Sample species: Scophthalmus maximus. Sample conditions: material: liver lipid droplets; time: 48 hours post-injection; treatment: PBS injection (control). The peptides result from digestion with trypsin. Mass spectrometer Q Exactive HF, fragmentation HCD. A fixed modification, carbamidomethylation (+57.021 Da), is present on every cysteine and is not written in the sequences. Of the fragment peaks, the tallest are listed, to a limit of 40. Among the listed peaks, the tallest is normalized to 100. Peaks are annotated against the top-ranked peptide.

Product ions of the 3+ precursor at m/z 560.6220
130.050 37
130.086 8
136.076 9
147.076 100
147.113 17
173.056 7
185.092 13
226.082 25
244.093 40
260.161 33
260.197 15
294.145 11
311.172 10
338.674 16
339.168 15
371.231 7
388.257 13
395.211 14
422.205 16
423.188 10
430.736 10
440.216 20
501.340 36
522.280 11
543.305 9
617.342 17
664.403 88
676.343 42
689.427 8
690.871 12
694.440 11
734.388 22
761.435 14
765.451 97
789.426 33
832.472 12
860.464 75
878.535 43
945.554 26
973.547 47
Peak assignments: 694.440 y(6), 617.342 y(11) 2+, 690.871 y(12) 2+ +F, 734.388 y(13) 2+ +S, 522.280 y(14) 3+ +P, 185.092 a(2)
First choice: DPSFSDVTHGVLIHR [probable]
Calculated mass: 1678.8427 Da
Precursor mass error: +0.9 ppm
Share of listed intensity explained: 8%
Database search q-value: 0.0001
Probably co-isolated: ENLTYLQLK/2 at m/z 561.31, with 147.113 y(1), 244.093 b(2), 260.197 y(2), 388.257 y(3), 501.340 y(4), 664.403 y(5), 765.451 y(6), 878.535 y(7)